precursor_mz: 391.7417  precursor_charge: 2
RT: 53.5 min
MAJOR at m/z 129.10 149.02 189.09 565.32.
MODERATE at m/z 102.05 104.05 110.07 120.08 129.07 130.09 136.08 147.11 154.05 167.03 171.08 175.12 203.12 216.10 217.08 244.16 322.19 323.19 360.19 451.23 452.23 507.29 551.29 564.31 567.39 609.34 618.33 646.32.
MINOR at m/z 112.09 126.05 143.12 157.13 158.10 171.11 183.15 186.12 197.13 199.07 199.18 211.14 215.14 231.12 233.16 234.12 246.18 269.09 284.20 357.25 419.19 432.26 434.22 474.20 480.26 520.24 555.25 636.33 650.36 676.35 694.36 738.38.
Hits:
- TNPLLPK, 0.90
Calculated monoisotopic mass: 781.4698 Da
Intensity explained: 18%
Bonds covered: 4 of 6
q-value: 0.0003
Residues the ladder does not order: T1-N2, P3-L4
Ions assigned: 129.10 y1-H2O, 244.16 y2, 147.11 y1, 567.39 y5, 216.10 b2, 130.09 y1-NH3, 199.07 b2-NH3, 357.25 y3, 284.20 y5++

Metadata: Proteolysis: trypsin. The instrument in this experiment was Orbitrap Exploris 480; ions were fragmented by HCD.